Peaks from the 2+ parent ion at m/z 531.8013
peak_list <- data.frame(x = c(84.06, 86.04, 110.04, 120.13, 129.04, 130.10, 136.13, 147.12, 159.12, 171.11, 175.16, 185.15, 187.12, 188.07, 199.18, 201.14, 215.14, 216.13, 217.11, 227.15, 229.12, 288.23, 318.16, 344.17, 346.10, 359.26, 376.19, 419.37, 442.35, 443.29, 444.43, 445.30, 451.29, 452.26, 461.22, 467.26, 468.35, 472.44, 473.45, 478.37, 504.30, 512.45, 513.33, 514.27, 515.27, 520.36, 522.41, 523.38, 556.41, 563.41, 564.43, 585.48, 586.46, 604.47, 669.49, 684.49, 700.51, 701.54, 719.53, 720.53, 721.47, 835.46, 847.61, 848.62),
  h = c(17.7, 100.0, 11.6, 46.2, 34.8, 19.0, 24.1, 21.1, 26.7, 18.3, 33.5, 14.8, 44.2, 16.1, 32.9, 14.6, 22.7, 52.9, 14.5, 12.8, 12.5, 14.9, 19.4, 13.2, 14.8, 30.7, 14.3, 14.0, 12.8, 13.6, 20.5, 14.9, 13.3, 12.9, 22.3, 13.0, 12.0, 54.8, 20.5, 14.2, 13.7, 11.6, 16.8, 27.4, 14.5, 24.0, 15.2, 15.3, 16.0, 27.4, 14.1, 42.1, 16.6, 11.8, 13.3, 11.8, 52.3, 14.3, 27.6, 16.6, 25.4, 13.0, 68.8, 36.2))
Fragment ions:
| m/z | ion |
|---|---|
| 86.04 | imm. L/I |
| 120.13 | imm. F |
| 175.16 | y1 |
| 199.18 | b2-NH3 |
| 216.13 | b2 |
| 288.23 | y2 |
| 359.26 | y3 |
| 461.22 | b4-NH3 |
| 472.44 | y4 |
| 473.45 | y4 13C |
| 478.37 | b4 |
| 585.48 | y5 |
| 586.46 | y5 13C |
| 700.51 | y6 |
| 701.54 | y6 13C |
| 847.61 | y7 |
| 848.62 | y7 13C |
What it could be:
1) TNFDIIALR 0.99
Modifications: none; Precursor error: +1.0 ppm; Share of listed intensity explained: 44%; Backbone bonds with an ion: 7 of 8; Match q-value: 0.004; Source protein: Chaperone clp, putative (TGME49_302000, S8EMK0); Protein positions: 436-444; Species: Toxoplasma gondii

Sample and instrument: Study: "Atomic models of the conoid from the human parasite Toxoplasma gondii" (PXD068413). The analysed material came from Toxoplasma gondii. The enzyme used for digestion was trypsin. These spectra were measured on Orbitrap Eclipse. Expect fragment mass errors of up to 0.5 m/z.